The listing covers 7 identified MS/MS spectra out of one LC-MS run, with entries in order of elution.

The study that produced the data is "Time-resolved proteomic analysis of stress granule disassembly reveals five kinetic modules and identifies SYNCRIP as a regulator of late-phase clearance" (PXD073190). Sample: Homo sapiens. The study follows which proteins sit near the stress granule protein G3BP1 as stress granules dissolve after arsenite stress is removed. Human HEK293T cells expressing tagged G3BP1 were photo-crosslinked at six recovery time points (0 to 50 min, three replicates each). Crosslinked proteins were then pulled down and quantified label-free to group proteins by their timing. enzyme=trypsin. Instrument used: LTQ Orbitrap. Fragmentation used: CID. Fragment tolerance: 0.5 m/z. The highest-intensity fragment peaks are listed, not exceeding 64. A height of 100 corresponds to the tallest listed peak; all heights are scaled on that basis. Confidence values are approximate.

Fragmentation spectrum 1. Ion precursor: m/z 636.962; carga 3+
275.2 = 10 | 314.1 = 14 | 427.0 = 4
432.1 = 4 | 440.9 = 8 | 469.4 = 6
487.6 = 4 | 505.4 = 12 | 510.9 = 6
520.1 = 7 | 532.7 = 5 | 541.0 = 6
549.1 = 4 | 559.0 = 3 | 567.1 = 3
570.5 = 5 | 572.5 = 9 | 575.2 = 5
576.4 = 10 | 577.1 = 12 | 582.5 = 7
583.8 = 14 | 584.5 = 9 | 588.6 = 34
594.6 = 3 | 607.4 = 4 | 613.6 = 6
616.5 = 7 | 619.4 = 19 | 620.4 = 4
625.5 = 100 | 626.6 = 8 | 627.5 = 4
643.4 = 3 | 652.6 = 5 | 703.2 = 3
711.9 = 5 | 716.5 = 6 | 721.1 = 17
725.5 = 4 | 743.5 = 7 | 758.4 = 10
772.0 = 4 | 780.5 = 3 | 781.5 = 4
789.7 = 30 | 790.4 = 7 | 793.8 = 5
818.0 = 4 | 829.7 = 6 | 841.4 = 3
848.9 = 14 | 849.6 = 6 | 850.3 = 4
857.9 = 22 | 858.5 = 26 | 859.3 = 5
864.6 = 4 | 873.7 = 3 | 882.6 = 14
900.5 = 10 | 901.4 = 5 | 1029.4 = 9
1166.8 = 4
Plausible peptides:
#1 GHHHHHHEAADSSHGKK (0.99)
Formula: C79H113N33O24
Explained intensity: 40%
Backbone bonds with an ion: 8 of 16
Protein match: Putative RNA-binding protein 15B (RBM15B, Q8NDT2)
Order not fixed by the main ion series: G1-H2, S12-G15
Explained peaks: y_2 275.2, b_3-18 or y_3-18 314.1, b_7^2 440.9, b_8^2 505.4, y_15^3 572.5, b_10^2 576.4, y_11^2 583.8, b_16^3 588.6, y_6 643.4, y_13^2 or b_13^2 721.1, b_6 743.5, y_7 758.4, y_14^2 or b_14^2 789.7, b_15^2 818.0, y_15-18^2 848.9, y_15^2 857.9, y_9 900.5, y_9 13C 901.4, y_10 1029.4

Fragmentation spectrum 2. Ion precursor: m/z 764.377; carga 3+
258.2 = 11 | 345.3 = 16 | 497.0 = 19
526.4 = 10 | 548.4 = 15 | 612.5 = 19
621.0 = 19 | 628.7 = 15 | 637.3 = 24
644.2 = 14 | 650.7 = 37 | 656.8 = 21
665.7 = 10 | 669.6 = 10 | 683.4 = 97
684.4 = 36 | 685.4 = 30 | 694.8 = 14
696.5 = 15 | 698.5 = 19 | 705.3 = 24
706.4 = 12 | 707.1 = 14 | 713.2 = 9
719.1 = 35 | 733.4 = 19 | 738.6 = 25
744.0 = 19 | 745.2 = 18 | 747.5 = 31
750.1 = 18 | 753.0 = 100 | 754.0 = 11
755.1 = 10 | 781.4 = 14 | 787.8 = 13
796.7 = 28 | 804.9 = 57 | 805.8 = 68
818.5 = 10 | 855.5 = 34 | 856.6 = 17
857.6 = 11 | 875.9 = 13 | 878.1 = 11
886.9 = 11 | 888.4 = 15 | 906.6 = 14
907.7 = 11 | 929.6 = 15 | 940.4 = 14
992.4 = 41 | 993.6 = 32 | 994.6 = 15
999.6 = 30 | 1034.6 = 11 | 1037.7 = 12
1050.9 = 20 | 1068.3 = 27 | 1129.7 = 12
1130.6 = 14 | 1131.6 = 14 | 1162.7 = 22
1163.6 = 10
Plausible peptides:
#1 RHPQHLHQQHHGDAAQHTR (0.99)
Formula: C95H143N41O27
Explained intensity: 49%
Backbone bonds with an ion: 14 of 18
Protein match: Dual E2 ubiquitin-conjugating enzyme/E3 ubiquitin-protein ligase BIRC6 (BIRC6, Q9NR09)
Order not fixed by the main ion series: P3-Q4, L6-H7, H17-R19
Explained peaks: y_2-18 258.2, y_9^2 497.0, y_5 612.5, b_10^2 650.7, y_6 683.4, y_6 13C 684.4, b_11^2 719.1, b_12-18^2 738.6, b_12^2 747.5, y_7-17 781.4, b_13^2 804.9, y_14^2 818.5, y_8 855.5, y_8 13C 856.6, b_15^2 875.9, y_15^2 886.9, b_7-18 888.4, b_7 906.6, b_16^2 940.4, y_9 992.4, y_9 13C 993.6, y_17^2 999.6, b_8 1034.6, y_18^2 1068.3, y_10 1129.7, b_9 1162.7, b_9 13C 1163.6

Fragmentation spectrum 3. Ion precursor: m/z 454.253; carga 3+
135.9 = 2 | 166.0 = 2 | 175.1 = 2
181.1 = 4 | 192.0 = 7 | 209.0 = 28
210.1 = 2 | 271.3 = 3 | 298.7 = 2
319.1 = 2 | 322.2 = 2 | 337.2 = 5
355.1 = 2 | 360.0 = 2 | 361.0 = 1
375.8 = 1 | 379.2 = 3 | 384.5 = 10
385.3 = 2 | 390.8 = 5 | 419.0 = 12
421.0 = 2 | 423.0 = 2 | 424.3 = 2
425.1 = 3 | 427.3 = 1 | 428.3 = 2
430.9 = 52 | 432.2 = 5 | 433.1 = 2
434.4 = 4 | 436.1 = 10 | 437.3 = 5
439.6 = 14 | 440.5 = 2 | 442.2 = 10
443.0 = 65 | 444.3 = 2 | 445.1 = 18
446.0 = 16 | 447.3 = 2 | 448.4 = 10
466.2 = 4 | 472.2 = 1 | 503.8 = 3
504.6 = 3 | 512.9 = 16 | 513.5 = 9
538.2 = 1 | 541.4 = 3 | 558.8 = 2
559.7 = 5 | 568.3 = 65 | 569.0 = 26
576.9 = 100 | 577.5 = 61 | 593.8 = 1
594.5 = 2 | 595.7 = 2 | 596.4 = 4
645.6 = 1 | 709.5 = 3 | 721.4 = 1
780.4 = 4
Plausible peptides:
#1 AHQEKPERPLR (0.99)
Formula: C58H97N21O17
Explained intensity: 36%
Backbone bonds with an ion: 7 of 10
Protein match: RPA-related protein RADX (RADX, Q6NSI4)
Order not fixed by the main ion series: P6-E7, R8-L10
Explained peaks: y_1 175.1, a_2 181.1, b_2 209.0, y_6^2 384.5, y_10^3 430.9, y_7-18^2 or y_7-17^2 439.6, b_4 466.2, y_8^2 512.9, y_4 541.4, y_9^2 576.9

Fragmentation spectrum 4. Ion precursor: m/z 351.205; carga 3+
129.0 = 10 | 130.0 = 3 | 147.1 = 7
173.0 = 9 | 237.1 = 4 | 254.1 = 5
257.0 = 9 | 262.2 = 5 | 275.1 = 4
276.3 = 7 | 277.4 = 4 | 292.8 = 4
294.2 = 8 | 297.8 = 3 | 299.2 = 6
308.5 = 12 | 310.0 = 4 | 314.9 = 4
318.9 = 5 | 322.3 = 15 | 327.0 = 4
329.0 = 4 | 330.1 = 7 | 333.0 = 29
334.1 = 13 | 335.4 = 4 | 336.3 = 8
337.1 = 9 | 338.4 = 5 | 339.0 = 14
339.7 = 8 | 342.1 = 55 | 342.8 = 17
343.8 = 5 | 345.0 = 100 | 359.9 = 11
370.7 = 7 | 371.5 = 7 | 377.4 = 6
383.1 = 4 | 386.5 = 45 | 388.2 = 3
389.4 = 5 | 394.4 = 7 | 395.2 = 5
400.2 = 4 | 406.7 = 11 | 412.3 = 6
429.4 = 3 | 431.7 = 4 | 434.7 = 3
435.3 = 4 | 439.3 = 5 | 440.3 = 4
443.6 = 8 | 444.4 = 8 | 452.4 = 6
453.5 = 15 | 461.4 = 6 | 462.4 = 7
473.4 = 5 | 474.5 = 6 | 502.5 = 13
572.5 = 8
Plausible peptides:
#1 RHQELLQK (0.90)
Formula: C45H78N16O13
Explained intensity: 11%
Backbone bonds with an ion: 3 of 7
Protein match: Inner centromere protein (INCENP, Q9NQS7)
Order not fixed by the main ion series: R1-H2, Q3-L5, L6-Q7
Explained peaks: a_1 or y_1-18 129.0, y_1 147.1, b_2 294.2, b_5^2 333.0, y_3 388.2, b_7^2 453.5

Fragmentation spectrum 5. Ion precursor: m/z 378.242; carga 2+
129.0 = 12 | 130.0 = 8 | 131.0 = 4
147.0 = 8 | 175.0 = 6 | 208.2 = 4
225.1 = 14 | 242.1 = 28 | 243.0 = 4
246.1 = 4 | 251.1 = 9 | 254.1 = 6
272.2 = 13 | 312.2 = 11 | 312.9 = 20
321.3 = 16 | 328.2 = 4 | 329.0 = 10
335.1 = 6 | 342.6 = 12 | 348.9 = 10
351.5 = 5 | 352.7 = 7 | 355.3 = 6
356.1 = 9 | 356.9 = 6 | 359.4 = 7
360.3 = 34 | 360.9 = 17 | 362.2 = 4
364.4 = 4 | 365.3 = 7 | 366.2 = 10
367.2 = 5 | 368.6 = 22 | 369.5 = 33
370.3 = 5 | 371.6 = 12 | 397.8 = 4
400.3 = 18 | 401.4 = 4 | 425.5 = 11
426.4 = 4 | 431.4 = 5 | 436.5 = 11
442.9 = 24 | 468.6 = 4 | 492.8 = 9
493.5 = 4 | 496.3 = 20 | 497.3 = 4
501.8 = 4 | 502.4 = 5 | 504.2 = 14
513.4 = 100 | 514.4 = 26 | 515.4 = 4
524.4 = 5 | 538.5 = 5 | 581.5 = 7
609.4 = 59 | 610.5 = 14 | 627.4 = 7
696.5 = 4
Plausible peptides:
#1 KNVPGLK (0.85)
#2 KPGNVLK (0.05)
Formula: C34H62N10O9
Explained intensity: 37%
Backbone bonds with an ion: 4 of 6
Protein match: Ubiquitin carboxyl-terminal hydrolase 45 (USP45, Q70EL2)
Order not fixed by the main ion series: V3-G5
Explained peaks, assuming the first: y_1 147.0, b_2-18 225.1, p-18^2 369.5, b_5 496.3, b_5 13C 497.3, y_5 513.4, y_5 13C 514.4, b_6 609.4, b_6 13C 610.5, y_6 627.4

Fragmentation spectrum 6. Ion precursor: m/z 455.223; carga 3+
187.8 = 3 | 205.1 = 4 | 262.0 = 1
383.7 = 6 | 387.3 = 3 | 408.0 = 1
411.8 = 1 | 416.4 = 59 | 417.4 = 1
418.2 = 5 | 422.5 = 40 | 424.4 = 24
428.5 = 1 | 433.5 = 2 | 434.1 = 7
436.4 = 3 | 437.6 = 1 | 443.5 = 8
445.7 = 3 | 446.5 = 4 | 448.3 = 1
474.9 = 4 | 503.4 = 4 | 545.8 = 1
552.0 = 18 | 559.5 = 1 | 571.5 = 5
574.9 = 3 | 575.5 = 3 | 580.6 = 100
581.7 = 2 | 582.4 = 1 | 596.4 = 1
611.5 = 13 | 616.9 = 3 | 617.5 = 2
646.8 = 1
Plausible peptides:
#1 ATEGGGKEMNEIK (0.90)
Formula: C55H94N16O22S
Explained intensity: 32%
Backbone bonds with an ion: 2 of 12
Protein match: WD repeat-containing protein 20 (WDR20, Q8TBZ3)
Order not fixed by the main ion series: A1-G5, K7-K13
Explained peaks: b_5 416.4, b_5 13C 417.4, b_9-18^2 422.5, y_7^2 446.5, y_8^2 474.9

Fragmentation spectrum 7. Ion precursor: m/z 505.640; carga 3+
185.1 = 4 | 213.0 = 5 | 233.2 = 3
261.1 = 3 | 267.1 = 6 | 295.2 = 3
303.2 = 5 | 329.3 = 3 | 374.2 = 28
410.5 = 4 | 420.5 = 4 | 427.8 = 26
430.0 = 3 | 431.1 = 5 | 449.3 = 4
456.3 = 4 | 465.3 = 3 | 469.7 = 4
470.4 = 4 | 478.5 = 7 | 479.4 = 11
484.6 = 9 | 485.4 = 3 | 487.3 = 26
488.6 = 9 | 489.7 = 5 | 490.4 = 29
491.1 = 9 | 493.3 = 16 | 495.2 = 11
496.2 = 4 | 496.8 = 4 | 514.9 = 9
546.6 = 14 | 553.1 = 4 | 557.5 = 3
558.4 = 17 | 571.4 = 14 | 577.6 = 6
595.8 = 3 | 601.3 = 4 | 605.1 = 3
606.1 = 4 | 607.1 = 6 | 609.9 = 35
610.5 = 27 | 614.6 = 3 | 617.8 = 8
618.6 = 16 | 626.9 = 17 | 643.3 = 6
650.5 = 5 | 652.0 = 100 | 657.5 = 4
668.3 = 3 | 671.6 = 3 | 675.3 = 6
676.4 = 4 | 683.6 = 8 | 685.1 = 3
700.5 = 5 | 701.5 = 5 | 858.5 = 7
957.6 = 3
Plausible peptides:
#1 IVGSKPLYVALAQR (0.90)
Formula: C70H119N19O18
Explained intensity: 39%
Backbone bonds with an ion: 6 of 13
Order not fixed by the main ion series: I1-V2, G3-Y8, Q13-R14
Explained peaks: a_2 185.1, b_2 213.0, y_2 303.2, y_3 374.2, b_9^2 479.4, y_4 487.3, b_10^2 514.9, y_5 558.4, b_11^2 571.4, b_12^2 607.1, y_12^2 652.0, y_6 657.5, b_8 858.5, b_9 957.6